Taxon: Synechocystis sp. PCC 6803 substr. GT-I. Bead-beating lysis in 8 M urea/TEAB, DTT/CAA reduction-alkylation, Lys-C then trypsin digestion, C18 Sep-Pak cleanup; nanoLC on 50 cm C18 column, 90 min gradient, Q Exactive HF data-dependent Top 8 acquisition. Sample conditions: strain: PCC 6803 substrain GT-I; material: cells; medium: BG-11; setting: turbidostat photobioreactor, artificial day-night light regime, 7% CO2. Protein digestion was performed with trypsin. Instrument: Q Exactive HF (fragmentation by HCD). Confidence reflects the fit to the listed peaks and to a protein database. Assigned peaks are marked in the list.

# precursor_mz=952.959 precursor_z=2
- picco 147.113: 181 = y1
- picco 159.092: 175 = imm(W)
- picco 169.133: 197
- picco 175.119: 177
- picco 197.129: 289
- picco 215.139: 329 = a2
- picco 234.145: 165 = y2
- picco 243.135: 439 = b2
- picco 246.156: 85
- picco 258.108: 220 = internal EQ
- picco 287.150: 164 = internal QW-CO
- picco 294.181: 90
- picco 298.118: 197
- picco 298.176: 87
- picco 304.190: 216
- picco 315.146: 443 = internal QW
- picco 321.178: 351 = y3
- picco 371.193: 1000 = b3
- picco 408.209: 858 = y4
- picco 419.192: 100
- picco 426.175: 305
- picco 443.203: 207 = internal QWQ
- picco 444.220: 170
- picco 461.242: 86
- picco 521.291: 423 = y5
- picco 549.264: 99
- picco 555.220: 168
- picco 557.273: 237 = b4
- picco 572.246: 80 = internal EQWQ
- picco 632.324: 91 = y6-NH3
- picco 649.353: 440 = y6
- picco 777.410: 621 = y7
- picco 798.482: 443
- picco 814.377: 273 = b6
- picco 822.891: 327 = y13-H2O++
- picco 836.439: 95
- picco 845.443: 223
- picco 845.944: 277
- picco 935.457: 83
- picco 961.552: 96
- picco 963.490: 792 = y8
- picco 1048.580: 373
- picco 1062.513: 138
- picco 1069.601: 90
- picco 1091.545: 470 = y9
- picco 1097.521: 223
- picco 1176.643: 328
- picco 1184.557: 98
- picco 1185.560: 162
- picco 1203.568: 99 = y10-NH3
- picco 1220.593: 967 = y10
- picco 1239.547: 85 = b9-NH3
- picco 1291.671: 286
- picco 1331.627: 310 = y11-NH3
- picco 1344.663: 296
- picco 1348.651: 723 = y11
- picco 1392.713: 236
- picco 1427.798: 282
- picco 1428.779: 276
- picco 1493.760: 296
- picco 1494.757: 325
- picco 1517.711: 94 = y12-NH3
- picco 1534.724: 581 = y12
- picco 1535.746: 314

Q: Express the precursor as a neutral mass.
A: The neutral mass is 1903.903 Da, from (m/z − 1.00728) × 2.

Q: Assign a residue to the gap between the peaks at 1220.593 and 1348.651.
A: The observed gap, 128.058, agrees with the residue mass of glutamine (Q), 128.059.

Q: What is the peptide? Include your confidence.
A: LEQWQEQWQQLSSSK (almost certain)

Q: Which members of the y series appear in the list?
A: y1, y2, y3, y4, y5, y6, y7, y8, y9, y10, y11 and y12.